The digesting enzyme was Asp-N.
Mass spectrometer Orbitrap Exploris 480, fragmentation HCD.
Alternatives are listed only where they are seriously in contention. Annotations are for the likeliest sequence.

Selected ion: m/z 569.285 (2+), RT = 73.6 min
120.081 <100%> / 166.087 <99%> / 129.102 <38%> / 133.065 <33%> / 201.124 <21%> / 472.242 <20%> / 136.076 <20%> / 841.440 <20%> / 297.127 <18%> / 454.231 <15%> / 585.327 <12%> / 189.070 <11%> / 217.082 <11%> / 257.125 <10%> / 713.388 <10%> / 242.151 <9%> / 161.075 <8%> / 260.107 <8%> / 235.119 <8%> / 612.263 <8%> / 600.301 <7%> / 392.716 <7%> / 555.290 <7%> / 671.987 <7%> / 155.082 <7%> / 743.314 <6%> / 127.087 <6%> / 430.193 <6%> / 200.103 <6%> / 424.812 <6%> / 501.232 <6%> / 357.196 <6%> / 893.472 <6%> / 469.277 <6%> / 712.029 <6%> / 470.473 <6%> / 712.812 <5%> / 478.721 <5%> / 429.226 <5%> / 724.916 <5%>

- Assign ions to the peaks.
  m/z 120.08: F immonium
m/z 161.08: GM-CO internal
m/z 166.09: y1
m/z 189.07: GM internal
m/z 200.10: QA internal
m/z 217.08: a2
m/z 242.15: IQ internal
m/z 257.13: QAG internal
m/z 260.11: AGM internal
m/z 297.13: y2
m/z 357.20: b6++
m/z 392.72: b7++
m/z 454.23: b4-H2O
m/z 472.24: b4
m/z 585.33: b5
m/z 713.39: b6
m/z 841.44: b8

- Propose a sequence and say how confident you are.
    DEKVIQAGMF (99%)

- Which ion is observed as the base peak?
  m/z 120.081 is assigned as F immonium, that is, the immonium ion of phenylalanine.

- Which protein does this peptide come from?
  ATP-dependent helicase brm (LOC113492515, A0A7E5VBY5), residues 1327 to 1336.

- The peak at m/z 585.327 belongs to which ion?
  That's b5 at m/z 585.327, in other words the first 5 residues (DEKVI), charge 1+.

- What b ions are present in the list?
  b4, b5, b6, b7 and b8.